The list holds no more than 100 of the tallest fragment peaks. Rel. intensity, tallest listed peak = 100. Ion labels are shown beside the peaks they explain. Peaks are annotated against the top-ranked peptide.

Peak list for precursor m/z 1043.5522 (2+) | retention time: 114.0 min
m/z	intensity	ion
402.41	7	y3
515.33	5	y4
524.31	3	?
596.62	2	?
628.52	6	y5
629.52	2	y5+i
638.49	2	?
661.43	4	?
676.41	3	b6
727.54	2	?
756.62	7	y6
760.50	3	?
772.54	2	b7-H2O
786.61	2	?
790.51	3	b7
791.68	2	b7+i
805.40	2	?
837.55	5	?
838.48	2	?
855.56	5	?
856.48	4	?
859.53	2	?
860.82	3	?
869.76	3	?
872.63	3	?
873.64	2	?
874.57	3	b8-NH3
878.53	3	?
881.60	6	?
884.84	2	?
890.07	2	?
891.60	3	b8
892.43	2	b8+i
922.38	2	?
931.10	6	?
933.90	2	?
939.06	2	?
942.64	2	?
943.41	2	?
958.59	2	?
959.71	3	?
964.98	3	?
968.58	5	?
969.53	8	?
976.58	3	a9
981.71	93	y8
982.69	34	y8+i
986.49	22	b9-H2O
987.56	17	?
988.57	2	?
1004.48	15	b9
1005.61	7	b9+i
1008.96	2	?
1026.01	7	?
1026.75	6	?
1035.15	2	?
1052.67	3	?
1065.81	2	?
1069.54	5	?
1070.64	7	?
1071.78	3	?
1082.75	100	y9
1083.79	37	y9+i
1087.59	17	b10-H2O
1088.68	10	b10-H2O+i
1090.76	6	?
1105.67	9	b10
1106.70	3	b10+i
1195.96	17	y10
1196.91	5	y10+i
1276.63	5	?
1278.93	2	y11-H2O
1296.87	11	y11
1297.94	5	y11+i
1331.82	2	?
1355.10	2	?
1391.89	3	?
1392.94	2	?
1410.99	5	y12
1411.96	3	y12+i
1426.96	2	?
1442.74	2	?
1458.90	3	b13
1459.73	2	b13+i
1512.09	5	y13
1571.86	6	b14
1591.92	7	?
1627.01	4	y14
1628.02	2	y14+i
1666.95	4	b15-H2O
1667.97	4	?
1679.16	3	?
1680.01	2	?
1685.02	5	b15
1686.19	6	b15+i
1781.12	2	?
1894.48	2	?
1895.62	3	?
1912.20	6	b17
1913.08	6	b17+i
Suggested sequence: MSIQDTNTITPQQLINIR
How sure: 99%
Runners-up: nothing close
Mods: none
Theoretical neutral mass: 2085.0888 Da
Matched intensity: 71%
Cleavages seen: 12 of 17
Protein match: DNA-directed RNA polymerase subunit beta (rpoB, P37870)
Protein's organism: Bacillus subtilis
Observed mass: 2085.090 Da
Order not shown by the fragments: M1-Q4, P11-Q12, N16-I17

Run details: The sample material stems from Bacillus subtilis subsp. subtilis str. 168. Sample details: strain: 168 trp+; material: cells; extract: trypsin digest; method: LTQ Orbitrap Elite, CID. For digestion, trypsin was used. Fragmentation used: CID. The fragment scans are low resolution (about ±0.5 m/z).